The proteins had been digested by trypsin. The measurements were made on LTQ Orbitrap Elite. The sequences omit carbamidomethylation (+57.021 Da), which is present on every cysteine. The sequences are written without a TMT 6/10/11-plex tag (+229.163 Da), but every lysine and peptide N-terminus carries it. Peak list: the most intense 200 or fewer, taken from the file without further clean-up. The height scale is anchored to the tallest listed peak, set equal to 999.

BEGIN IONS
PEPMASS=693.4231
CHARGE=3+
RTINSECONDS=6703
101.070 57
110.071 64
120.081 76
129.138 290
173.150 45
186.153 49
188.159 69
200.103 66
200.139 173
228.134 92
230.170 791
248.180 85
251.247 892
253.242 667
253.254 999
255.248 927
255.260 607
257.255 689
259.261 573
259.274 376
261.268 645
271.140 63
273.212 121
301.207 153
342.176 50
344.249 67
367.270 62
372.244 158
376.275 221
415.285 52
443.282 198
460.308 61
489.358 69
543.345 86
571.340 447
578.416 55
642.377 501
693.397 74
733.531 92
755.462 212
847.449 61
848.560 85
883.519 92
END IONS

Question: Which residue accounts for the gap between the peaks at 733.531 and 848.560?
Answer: A residue mass of 115.027, that of aspartate (D), matches the observed gap of 115.029.

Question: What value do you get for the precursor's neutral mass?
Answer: Evaluating 3 × (m/z − 1.00728) gives 2077.247 Da.

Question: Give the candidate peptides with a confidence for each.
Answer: AAAQAIQFTVDKK
Probability: 0.99

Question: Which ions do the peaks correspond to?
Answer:
101.070 imm Q
120.081 imm F
129.138 reporter
230.170 intact tag
271.140 int(AAQ)
273.212 a(1)
301.207 b(1)
342.176 int(AAQA)
344.249 a(2)
367.270 y(2)(2+)
372.244 b(2)
376.275 y(1)
415.285 a(3)
443.282 b(3)
543.345 a(4)
571.340 b(4)
642.377 b(5)
733.531 y(2)
755.462 b(6)
848.560 y(3)
883.519 b(7)

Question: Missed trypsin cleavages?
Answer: The enzyme failed to cut after K12, giving a count of 1.

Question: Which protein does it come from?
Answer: Ribonucleoside-diphosphate reductase subunit M1 (MGAL_10B016228, A0A8B6FGC7), residues 381 to 393.

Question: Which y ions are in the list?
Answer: y1, y2 and y3.